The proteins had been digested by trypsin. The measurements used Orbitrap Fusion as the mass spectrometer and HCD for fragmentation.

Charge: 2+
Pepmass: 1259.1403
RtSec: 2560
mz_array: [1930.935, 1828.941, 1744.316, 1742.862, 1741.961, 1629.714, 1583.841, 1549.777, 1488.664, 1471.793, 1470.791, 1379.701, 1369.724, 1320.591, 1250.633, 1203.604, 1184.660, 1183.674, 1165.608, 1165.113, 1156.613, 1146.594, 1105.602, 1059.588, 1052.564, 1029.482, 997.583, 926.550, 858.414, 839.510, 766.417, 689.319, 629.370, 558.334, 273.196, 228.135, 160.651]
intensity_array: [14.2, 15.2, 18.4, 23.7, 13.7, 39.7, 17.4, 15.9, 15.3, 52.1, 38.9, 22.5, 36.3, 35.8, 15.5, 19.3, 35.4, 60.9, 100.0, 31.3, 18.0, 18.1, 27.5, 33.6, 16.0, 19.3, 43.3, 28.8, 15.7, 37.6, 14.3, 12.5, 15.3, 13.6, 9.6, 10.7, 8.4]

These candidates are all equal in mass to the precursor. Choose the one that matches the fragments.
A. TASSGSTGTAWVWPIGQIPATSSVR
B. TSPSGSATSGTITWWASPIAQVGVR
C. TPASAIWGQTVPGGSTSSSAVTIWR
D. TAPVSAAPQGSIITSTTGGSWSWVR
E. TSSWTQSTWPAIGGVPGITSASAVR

B.

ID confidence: almost certain, 99%
Peaks accounted for:
| m/z | ion |
|---|---|
| 558.33 | y5+ |
| 629.37 | y6+ |
| 839.51 | y8+ |
| 926.55 | y9+ |
| 997.58 | y10+ |
| 1183.67 | y11+ |
| 1369.72 | y12+ |
| 1470.79 | y13+ |
| 1583.84 | y14+ |
| 1741.96 | y16+ |
| 1828.94 | y17+ |
| 1165.11 | y23++ |
| 689.32 | b8+ |
| 1029.48 | b12-H2O+ |
| 1250.63 | p-NH3++ |
| 228.14 | internal QV |
| 1471.79 | y13+ 13C |